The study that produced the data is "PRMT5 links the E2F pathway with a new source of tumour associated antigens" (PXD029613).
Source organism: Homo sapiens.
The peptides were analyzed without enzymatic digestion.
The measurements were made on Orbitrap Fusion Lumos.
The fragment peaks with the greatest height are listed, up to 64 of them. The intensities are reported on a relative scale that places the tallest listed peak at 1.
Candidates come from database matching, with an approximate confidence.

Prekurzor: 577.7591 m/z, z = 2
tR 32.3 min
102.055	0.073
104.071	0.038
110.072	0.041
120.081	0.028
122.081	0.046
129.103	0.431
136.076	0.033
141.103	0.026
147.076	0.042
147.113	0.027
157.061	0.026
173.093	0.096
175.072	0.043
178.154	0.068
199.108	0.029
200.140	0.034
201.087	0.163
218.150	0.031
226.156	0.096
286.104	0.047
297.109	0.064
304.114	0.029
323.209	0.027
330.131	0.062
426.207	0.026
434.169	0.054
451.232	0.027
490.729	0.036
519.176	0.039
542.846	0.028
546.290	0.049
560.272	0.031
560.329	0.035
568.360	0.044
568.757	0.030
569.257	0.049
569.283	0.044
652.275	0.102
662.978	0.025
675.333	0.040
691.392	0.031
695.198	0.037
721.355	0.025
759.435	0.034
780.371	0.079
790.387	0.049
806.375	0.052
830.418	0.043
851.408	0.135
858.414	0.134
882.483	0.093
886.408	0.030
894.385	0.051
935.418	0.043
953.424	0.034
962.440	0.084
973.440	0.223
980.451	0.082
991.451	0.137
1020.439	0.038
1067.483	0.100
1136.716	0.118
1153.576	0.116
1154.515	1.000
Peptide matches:
1. SSEAKAFHDY, 99%
PTMs: none | Calculated mass: 1153.5040 Da | Precursor error: -0.3 ppm | Explained intensity: 51% | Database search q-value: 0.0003 | Measured neutral mass: 1153.504 Da
Fragment assignments:
102.06 → immonium E
110.07 → immonium H
120.08 → immonium F
136.08 → immonium Y
147.08 → a2+
157.06 → b2-H2O+
175.07 → b2+
286.10 → b3-H2O+
297.11 → y2+
304.11 → b3+
426.21 → y7++
434.17 → y3+
490.73 → y8++
568.76 → parent-H2O++
652.28 → y5+
721.36 → b7+
780.37 → y6+
830.42 → a8+
851.41 → y7+
858.41 → b8+
962.44 → y8-H2O+
973.44 → b9+
980.45 → y8+
1067.48 → y9+
1154.52 → parent+